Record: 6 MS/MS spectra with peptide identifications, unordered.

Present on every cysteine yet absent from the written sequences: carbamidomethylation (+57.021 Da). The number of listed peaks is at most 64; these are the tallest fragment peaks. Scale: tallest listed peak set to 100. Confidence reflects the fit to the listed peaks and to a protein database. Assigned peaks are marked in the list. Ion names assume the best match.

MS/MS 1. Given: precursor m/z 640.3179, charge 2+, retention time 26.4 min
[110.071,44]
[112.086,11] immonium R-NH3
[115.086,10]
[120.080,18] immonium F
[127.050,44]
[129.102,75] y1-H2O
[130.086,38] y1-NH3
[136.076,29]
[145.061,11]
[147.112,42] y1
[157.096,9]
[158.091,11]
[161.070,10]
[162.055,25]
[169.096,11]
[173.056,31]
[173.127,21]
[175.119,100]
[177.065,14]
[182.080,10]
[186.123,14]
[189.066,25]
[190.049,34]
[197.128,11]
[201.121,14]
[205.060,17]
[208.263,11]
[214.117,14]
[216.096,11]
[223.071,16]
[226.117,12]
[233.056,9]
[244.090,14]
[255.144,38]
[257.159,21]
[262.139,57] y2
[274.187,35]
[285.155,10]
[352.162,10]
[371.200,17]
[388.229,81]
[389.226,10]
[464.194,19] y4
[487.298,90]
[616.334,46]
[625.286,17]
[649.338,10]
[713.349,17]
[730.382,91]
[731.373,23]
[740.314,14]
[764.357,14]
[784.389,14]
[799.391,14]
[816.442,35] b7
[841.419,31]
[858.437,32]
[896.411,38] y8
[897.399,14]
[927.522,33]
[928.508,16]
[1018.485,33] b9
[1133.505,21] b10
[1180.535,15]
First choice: RLNFLGDSDDK
Conf.: 0.90
Order not shown by the fragments: R1-N3, F4-D7, S8-D9

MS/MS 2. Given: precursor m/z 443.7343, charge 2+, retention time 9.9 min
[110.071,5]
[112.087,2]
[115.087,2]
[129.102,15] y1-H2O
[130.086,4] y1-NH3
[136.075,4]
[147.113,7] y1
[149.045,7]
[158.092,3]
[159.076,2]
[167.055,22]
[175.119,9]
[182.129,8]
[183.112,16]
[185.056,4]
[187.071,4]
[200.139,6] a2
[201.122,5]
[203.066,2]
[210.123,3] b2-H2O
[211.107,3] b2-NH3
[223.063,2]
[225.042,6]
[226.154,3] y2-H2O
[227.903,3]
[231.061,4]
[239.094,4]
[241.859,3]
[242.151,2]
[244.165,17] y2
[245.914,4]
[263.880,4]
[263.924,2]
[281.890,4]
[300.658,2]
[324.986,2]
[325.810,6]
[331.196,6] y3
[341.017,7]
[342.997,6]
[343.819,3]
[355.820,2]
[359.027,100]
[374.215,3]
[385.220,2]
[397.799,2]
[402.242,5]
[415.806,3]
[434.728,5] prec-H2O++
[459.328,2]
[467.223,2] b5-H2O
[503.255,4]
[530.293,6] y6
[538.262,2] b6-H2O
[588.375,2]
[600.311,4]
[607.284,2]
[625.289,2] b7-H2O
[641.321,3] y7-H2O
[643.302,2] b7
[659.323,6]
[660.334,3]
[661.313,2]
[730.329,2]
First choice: QVEGAASPK
Conf.: 0.99
Order not shown by the fragments: Q1-E3, G4-A6

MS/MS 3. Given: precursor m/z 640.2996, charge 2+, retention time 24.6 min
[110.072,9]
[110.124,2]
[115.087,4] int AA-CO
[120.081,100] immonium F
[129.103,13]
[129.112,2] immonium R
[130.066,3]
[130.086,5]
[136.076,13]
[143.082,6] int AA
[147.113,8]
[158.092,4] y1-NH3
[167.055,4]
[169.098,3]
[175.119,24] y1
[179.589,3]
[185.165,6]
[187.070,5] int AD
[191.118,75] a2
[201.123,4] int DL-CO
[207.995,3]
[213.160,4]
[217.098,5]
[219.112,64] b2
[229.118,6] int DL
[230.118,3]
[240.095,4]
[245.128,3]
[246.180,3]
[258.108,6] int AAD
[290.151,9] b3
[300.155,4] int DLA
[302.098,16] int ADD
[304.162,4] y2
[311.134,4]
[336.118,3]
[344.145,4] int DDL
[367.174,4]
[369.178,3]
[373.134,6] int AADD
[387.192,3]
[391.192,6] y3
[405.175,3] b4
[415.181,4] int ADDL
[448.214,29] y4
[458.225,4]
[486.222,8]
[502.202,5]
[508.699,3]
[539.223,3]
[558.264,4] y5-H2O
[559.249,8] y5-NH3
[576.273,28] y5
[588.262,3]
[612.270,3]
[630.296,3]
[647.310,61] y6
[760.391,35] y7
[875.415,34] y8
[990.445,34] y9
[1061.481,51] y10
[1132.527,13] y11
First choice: FAADDLAQGSER
Conf.: 0.99
Order not shown by the fragments: none

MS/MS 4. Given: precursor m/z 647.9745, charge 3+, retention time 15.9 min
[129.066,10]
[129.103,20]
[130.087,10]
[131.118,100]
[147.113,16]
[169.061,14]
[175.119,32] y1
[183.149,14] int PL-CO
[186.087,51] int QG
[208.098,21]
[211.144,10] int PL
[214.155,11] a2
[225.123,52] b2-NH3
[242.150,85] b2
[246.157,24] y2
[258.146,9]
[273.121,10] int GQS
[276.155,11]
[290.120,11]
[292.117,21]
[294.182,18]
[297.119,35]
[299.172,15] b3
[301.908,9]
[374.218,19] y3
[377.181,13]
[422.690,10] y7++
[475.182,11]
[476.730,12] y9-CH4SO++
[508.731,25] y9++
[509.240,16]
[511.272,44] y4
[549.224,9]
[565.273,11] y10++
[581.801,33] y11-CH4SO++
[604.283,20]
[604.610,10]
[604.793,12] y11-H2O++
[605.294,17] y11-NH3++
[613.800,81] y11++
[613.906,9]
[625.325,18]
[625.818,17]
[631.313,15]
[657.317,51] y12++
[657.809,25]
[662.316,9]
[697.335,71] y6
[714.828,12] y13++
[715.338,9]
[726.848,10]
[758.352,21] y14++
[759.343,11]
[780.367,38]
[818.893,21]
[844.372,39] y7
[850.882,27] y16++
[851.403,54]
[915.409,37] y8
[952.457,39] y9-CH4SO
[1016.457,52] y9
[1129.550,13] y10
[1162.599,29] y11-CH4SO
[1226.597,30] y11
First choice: IQGQSDSPLTAM[Oxidation]GEHQAR
Conf.: 0.99
Order not shown by the fragments: I1-Q2, G13-E14

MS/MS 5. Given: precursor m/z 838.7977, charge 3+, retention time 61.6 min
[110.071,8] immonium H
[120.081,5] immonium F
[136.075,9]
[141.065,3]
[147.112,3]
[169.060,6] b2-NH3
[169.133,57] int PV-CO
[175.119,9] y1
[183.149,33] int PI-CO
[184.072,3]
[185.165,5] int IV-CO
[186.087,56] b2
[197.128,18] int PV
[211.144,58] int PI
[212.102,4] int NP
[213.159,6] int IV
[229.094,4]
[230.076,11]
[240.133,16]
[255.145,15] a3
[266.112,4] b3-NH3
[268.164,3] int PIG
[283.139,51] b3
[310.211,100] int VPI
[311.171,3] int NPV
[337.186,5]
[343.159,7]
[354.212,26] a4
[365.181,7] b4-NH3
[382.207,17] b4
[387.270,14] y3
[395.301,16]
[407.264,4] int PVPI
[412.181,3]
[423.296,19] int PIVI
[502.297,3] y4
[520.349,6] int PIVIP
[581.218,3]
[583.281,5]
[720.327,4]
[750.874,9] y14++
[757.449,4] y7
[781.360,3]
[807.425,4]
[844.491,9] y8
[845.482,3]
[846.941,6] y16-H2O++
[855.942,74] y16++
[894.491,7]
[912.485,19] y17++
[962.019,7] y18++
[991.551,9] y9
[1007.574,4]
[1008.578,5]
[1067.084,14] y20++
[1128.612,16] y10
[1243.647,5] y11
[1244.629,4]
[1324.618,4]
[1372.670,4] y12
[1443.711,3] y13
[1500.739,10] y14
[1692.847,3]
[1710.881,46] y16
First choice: ANPVPIVIPIGAEDHFSGVVDLVR
Conf.: 0.99
Order not shown by the fragments: A1-N2, P5-I6, P9-I10, G18-V20, L22-V23

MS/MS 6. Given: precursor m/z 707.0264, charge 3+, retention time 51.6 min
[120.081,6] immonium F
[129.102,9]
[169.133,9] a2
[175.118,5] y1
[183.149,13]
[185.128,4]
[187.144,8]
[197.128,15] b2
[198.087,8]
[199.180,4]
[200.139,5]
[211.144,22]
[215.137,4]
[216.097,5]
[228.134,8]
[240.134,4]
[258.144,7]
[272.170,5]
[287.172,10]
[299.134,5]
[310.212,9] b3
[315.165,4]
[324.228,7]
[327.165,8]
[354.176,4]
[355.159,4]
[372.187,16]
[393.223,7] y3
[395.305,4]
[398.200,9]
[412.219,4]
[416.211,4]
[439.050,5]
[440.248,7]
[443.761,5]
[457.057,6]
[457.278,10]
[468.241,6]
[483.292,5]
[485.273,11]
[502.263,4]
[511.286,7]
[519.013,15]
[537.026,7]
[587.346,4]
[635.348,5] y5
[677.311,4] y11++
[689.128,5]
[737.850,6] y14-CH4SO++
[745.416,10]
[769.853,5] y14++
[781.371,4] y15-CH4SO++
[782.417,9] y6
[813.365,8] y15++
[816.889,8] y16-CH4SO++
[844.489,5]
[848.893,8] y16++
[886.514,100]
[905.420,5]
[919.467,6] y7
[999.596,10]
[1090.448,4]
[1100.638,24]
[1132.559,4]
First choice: VPLIASGGAGTM[Oxidation]EHFLEAFR
Conf.: 0.99
Order not shown by the fragments: V1-P2, G7-A9, G10-E13, L16-E17, A18-F19

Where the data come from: The digest was prepared with trypsin. MS instrument: Q Exactive | fragmentation: HCD.